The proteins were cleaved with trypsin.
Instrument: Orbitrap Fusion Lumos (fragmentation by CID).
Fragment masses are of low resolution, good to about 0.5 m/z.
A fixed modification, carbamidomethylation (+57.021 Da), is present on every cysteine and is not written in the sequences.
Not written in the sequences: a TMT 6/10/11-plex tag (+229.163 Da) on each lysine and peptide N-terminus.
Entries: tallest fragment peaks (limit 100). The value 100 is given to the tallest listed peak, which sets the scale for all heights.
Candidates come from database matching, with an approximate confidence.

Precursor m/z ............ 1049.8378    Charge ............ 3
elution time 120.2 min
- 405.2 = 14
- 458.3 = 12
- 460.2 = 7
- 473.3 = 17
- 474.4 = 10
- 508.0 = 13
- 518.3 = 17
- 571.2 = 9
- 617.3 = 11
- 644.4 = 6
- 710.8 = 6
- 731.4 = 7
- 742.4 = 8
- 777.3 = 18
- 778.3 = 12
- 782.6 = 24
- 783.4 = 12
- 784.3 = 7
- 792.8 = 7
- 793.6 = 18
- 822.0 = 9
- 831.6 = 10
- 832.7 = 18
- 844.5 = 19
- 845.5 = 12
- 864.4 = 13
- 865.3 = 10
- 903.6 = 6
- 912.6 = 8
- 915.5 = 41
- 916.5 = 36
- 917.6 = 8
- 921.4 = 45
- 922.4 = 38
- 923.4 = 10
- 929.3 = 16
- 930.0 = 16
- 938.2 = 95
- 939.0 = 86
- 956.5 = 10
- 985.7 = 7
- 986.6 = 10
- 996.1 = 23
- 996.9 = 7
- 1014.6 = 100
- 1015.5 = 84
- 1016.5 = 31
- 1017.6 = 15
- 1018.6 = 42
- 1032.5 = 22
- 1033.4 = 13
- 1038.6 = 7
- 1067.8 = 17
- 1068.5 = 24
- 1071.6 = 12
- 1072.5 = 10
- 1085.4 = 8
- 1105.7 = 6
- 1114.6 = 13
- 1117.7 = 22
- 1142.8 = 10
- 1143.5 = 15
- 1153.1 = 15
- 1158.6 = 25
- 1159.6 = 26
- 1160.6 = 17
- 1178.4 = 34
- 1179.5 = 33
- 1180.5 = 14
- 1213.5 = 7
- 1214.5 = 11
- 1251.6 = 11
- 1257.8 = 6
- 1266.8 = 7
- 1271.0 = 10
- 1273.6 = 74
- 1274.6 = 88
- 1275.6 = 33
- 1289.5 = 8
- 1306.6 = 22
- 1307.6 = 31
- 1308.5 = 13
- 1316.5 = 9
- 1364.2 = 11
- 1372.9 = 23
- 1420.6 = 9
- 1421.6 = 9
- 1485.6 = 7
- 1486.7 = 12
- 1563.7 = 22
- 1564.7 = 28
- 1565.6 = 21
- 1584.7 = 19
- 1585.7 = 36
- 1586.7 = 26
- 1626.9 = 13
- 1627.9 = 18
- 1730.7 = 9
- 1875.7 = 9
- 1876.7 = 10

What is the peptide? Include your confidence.
ETPSSLAVGSDPDVGSLQEQGSCVLDDR
Certainty: 99%

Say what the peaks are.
{"405.2": "y3", "460.2": "b2", "518.3": "y4", "617.3": "y5", "644.4": "b4", "710.8": "y12++", "731.4": "b5", "777.3": "y6", "782.6": "y14++", "792.8": "b14++", "844.5": "b6", "845.5": "b6 iso1", "864.4": "y7", "912.6": "b17-H2O++", "915.5": "b7", "921.4": "y8", "938.2": "y17++", "985.7": "b18++", "986.6": "a8 or y18-H2O++", "1014.6": "b8", "1032.5": "y9-NH3", "1033.4": "y9-NH3 iso1", "1067.8": "y20++", "1071.6": "b9", "1142.8": "b21++", "1143.5": "y22-H2O++", "1158.6": "b10", "1178.4": "y10", "1273.6": "b11", "1289.5": "y11-NH3", "1306.6": "y11", "1485.6": "b13", "1563.7": "y14", "1584.7": "b14"}

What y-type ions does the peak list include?
y3, y4, y5, y6, y7, y8, y10, y11, y12, y14, y17 and y20.